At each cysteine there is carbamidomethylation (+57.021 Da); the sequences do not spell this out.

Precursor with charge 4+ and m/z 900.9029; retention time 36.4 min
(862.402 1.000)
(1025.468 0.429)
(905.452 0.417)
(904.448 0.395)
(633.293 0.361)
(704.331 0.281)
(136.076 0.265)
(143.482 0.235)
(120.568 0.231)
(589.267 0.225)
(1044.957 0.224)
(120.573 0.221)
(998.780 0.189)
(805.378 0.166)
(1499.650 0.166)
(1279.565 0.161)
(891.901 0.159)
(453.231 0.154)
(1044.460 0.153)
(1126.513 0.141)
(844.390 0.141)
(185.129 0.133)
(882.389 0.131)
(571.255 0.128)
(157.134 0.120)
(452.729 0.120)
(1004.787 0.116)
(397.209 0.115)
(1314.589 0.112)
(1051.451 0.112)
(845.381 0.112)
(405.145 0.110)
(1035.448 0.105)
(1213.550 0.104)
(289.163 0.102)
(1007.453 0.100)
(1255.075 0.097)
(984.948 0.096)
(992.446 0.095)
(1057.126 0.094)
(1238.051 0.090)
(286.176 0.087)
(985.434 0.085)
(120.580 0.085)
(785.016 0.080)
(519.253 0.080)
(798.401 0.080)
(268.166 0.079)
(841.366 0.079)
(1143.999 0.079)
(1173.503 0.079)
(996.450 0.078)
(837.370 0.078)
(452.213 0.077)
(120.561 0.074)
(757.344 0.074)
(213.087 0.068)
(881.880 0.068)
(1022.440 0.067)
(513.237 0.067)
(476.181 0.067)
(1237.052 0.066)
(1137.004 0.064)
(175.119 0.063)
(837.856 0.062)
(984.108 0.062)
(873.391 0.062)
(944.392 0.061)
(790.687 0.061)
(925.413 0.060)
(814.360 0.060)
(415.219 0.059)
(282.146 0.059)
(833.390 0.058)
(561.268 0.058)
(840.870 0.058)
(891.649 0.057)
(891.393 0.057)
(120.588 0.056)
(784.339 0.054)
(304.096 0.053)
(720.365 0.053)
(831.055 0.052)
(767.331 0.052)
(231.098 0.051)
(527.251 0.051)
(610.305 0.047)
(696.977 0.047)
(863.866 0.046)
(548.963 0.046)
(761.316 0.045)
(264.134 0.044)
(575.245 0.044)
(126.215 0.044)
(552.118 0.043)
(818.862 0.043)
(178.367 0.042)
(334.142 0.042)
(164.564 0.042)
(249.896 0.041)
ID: unknown
Precursor neutral mass: 3599.582 Da

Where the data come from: Source organism: Caenorhabditis elegans. Experimental condition: treatment: BS3 cross-linking; dose: 0.5 mM BS3; extract: in-gel trypsin digest of cross-linked bands. Protein digestion was performed with trypsin. Source instrument: Orbitrap Ascend.